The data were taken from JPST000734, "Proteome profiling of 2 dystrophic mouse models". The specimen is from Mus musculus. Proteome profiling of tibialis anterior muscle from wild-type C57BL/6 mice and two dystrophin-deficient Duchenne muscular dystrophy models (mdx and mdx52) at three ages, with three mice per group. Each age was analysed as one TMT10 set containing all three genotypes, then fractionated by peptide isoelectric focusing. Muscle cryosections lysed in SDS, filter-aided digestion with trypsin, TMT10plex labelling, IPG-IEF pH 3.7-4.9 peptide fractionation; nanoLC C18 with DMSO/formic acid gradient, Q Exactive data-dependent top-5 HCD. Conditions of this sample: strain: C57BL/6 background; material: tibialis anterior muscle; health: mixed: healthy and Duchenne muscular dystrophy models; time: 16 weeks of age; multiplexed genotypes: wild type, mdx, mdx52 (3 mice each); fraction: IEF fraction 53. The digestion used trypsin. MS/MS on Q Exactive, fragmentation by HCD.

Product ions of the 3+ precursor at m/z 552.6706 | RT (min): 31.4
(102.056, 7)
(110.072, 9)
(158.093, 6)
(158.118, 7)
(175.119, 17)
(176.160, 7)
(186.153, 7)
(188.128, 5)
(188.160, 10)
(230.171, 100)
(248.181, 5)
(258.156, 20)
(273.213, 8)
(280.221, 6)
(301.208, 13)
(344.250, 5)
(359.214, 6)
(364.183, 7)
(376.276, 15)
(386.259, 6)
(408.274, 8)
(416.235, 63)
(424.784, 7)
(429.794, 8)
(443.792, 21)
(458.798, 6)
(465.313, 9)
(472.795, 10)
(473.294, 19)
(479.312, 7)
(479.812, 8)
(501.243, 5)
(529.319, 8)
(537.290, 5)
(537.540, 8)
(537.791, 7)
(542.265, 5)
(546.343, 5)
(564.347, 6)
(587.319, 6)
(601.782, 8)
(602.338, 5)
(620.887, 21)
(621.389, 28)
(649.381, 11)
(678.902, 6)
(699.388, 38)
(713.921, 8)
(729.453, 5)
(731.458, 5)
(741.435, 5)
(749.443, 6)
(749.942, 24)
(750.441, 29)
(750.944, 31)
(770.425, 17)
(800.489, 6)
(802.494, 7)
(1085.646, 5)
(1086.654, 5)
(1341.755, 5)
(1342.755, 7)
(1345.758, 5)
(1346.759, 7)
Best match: [TMT6plex]-ADIK[TMT6plex]APED[Dehydrated]K[TMT6plex]
Est. probability: 0.90
Modified residues: a TMT 6/10/11-plex tag on the N-terminus, a TMT 6/10/11-plex tag on K4, dehydration on D8 and a TMT 6/10/11-plex tag on K9 | Elemental formula: C66[13C]12H129N14[15N]3O21 | Calculated monoisotopic mass: 1654.9863 Da | Precursor mass error: +2.2 ppm | Explained intensity: 49% | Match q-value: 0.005 | Source protein: ATP synthase F(1) complex subunit gamma, mitochondrial (Atp5f1c, Q91VR2) | Species: Mus musculus | Stretches of unproven order: none
Explained peaks: y1 (376.276); y2 (473.294); y3 (602.338); y4 (699.388); y5 (770.425); y6^2 (564.347); y7^2 (620.887); b1 (301.208); b2 (416.235); b3 (529.319); b4^2 (443.792); b5^2 (479.312); a1 (273.213); immonium E (102.056); cleaved tag (230.171); b5^2 M+1 (479.812); y7^2 M+1 (621.389)